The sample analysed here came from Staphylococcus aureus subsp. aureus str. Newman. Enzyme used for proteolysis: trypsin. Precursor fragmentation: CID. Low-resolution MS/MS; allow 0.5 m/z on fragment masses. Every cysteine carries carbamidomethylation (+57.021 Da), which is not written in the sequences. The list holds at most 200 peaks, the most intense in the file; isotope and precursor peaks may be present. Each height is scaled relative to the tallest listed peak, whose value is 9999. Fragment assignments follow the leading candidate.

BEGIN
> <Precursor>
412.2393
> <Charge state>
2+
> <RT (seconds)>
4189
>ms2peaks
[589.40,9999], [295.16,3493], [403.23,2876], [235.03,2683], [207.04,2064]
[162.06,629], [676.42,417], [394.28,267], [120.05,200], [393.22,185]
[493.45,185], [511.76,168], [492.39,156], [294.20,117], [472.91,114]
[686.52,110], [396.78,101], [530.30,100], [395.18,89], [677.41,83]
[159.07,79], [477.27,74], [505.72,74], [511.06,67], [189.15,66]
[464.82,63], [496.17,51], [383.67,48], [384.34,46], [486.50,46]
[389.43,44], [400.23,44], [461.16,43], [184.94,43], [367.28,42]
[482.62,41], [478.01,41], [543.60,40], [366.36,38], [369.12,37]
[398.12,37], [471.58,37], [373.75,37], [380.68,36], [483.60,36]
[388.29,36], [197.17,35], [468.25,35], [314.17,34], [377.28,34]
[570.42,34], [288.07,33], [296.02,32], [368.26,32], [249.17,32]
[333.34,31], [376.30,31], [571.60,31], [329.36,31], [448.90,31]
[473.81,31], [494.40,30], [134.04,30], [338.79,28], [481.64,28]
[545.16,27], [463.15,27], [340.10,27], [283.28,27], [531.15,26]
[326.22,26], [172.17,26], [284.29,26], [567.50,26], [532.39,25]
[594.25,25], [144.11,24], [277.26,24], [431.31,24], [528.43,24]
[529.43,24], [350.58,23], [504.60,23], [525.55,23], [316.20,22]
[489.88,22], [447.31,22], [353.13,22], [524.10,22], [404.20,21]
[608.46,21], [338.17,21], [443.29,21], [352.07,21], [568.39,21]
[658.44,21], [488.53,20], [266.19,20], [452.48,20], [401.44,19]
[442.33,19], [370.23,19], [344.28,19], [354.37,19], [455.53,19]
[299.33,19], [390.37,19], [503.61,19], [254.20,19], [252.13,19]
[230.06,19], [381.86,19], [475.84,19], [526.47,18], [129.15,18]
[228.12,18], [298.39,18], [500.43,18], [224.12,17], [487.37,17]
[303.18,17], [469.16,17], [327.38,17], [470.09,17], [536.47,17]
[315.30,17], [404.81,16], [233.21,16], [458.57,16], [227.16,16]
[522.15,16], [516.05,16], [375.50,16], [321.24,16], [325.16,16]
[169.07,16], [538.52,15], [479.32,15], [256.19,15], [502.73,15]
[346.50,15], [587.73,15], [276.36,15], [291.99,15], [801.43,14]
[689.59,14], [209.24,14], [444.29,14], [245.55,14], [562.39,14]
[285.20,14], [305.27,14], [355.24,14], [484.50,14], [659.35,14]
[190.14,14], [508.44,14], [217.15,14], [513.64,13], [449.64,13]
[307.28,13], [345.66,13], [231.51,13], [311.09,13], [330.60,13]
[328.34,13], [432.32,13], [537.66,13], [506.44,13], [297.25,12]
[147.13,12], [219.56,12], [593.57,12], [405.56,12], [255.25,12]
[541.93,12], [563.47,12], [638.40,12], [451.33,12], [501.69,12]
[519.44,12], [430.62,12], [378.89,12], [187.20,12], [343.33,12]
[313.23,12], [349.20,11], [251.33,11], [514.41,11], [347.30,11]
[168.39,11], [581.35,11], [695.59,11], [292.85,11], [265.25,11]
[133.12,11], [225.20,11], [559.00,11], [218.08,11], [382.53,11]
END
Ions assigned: 589.40 -> y5 | 295.16 -> y5^2 | 676.42 -> y6 +S | 235.03 -> b2 +FS | 207.04 -> a2 | 403.23 -> p-H2O^2
First choice: FSPVVFK
Certainty: secure, 99%
Modifications: none; Elemental formula: C42H62N8O9; Theoretical neutral mass: 822.4640 Da; Error: +0.1 ppm; Explained intensity: 77%; Cleavages seen: 2 of 6; Species: Staphylococcus aureus; Measured neutral mass: 822.464 Da; Residues whose order the peaks leave open: P3-K7